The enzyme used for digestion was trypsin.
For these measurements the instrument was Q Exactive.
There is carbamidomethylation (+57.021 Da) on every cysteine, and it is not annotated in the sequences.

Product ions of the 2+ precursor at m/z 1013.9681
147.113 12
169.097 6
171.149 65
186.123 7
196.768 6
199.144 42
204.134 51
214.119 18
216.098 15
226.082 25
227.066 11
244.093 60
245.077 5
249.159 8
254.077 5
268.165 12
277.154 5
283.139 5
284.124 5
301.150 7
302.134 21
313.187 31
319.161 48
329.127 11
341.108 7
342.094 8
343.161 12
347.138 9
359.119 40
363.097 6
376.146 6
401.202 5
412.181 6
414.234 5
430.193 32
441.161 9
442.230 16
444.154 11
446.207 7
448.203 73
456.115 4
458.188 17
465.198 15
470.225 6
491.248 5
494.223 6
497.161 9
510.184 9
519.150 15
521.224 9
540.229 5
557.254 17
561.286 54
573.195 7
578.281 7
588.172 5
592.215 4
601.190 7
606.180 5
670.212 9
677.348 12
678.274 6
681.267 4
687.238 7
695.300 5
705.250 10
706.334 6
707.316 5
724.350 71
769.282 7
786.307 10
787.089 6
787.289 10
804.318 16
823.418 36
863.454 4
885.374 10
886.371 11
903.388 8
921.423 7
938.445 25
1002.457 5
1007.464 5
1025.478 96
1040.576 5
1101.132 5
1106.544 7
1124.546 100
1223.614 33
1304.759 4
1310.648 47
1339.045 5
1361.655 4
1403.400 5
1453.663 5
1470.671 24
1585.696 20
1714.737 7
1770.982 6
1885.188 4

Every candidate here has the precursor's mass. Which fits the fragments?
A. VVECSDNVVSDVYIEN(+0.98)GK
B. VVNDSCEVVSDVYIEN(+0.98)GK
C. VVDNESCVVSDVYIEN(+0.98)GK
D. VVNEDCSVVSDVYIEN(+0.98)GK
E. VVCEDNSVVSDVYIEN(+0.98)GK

D, that is, VVNEDCSVVSDVYIEN(+0.98)GK.

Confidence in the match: high, 99%
Annotated peaks: [(147.11, "y1"), (204.13, "y2"), (319.16, "y3"), (448.20, "y4"), (561.29, "y5"), (724.35, "y6"), (823.42, "y7"), (938.45, "y8"), (1025.48, "y9"), (1124.55, "y10"), (1223.61, "y11"), (1310.65, "y12"), (1470.67, "y13"), (1585.70, "y14"), (1714.74, "y15"), (199.14, "b2"), (313.19, "b3"), (442.23, "b4"), (557.25, "b5"), (804.32, "b7"), (903.39, "b8"), (1002.46, "b9"), (186.12, "y2-H2O"), (301.15, "y3-H2O"), (302.13, "y3-NH3"), (430.19, "y4-H2O"), (706.33, "y6-H2O"), (921.42, "y8-NH3"), (1007.46, "y9-H2O"), (1106.54, "y10-H2O"), (540.23, "b5-NH3"), (786.31, "b7-H2O"), (787.29, "b7-NH3"), (885.37, "b8-H2O"), (171.15, "a2"), (414.23, "a4"), (214.12, "internal-VN"), (216.10, "internal-NE-CO"), (226.08, "internal-NE-H2O"), (227.07, "internal-ED-H2O"), (244.09, "internal-NE"), (245.08, "internal-ED"), (249.16, "internal-YI-CO"), (277.15, "internal-YI"), (329.13, "internal-CSV-H2O"), (341.11, "internal-NED-H2O"), (343.16, "internal-VNE"), (347.14, "internal-CSV"), (359.12, "internal-NED"), (363.10, "internal-DCS"), (401.20, "internal-VVSD"), (446.21, "internal-CSVV"), (458.19, "internal-VNED"), (465.20, "internal-SDVY"), (491.25, "internal-DVYI"), (519.15, "internal-NEDC"), (521.22, "internal-YIEN(+0.98)"), (886.37, "b8-H2O isotope")]